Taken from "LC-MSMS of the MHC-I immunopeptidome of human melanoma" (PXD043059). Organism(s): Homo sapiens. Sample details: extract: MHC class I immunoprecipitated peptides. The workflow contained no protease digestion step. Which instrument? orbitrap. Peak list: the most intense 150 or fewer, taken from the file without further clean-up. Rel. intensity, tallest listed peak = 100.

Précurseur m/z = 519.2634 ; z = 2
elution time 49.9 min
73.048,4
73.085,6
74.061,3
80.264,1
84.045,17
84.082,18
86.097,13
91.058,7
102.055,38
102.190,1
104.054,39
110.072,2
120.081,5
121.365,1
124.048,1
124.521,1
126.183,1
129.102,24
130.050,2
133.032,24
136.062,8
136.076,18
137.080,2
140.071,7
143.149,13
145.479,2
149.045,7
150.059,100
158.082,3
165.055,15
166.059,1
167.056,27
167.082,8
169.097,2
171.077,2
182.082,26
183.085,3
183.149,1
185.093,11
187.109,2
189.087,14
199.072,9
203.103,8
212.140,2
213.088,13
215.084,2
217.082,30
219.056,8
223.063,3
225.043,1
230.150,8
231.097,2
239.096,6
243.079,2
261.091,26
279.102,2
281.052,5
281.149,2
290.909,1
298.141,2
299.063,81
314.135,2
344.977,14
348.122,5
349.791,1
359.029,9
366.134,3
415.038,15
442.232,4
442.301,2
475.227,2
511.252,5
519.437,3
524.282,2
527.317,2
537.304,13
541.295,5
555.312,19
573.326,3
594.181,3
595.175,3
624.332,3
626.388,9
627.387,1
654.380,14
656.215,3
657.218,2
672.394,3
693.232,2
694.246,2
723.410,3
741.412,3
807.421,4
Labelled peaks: y1 +M (150.059); y2 +E (279.102); y3 +S (366.134); b2 +ET (231.097); b5 +TKI (573.326); b6 +V (672.394); y2-H2O (261.091); y3-H2O (348.122); b2-H2O (213.088); b3-H2O (314.135); b4-H2O (442.232); b5-H2O (555.312); b6-H2O (654.380); b7-H2O (741.412); a1 (102.055); a2 (203.103); internal TKIV (442.301); immonium T (74.061); immonium E-H2O (84.045); immonium K-NH3 (84.082); immonium L/I (86.097); immonium M (104.054)
Call: ETTKIVSEM - very strong, 99%
Modifications: none; Monoisotopic mass: 1036.5111 Da; Error: +1.1 ppm; Explained intensity: 39%; Backbone bonds with an ion: 5 of 8; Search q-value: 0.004; Source protein: Centromere-associated protein E (CENPE, Q02224); Taxon: Homo sapiens